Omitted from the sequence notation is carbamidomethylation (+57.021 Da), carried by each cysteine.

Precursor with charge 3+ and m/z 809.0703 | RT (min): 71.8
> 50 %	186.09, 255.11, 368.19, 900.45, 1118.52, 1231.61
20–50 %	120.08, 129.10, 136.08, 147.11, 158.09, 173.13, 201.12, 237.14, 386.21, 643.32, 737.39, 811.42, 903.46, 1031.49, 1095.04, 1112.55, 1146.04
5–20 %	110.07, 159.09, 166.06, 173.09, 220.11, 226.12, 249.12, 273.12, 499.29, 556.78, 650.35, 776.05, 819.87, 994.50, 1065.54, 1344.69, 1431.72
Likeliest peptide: VHCSLLAEEAIHAALWDYAQK
Estimated confidence: 0.60
Measured neutral mass: 2424.189 Da
Fragment assignments: 110.07 = immonium H, 129.10 = y1-H2O, 136.08 = immonium Y, 147.11 = y1, 159.09 = immonium W, 237.14 = b2, 776.05 = y20+++, 994.50 = y8, 1065.54 = y9, 1095.04 = y19++, 1431.72 = b13
Likely also present: NASILSMYSGADFIK, charge 2, m/z 808.90; its peaks: 186.09 = b2, 273.12 = b3, 386.21 = b4, 499.29 = b5, 650.35 = y6, 737.39 = y7, 900.45 = y8, 1031.49 = y9, 1118.52 = y10, 1231.61 = y11, 1344.69 = y12

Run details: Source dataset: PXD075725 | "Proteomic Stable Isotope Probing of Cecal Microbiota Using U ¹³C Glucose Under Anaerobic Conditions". Conditions of this sample: organism: mouse cecal microbiota; treatment: 100% U-13C glucose labelling; medium: deoxygenated M9 medium with 0.3 g/L sodium thioglycolate; setting: anaerobic incubation. The peptides come from proteins digested with trypsin. Fragment spectra were generated by HCD and measured on Orbitrap Fusion Lumos.